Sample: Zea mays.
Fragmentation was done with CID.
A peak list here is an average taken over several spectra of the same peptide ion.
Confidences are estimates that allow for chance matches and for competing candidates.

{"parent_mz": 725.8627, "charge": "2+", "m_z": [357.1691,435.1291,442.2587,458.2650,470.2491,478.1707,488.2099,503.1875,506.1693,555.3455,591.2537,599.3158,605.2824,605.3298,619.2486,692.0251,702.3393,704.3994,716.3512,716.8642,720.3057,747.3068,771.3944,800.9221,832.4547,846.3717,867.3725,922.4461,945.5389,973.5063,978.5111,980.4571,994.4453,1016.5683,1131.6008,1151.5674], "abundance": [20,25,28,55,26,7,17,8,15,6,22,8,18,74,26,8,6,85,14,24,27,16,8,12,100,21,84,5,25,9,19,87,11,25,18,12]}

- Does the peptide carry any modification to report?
  No.

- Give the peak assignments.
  [(435.13, "b4"), (458.27, "y4"), (478.17, "a5"), (506.17, "b5"), (591.25, "a6"), (605.33, "y5"), (619.25, "b6"), (704.40, "y6"), (747.31, "b7"), (832.45, "y7"), (846.37, "b8"), (945.54, "y8"), (1016.57, "y9"), (1131.60, "y10")]

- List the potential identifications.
  MGMDALQVFPVSR
Reliability: 99%

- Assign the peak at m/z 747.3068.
  m/z 747.3068 represents b7, namely the first 7 residues (MGMDALQ), charge 1+.

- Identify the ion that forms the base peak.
  m/z 832.4547 represents y7, namely the last 7 residues (QVFPVSR), charge 1+.

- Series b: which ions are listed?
  b4, b5, b6, b7 and b8.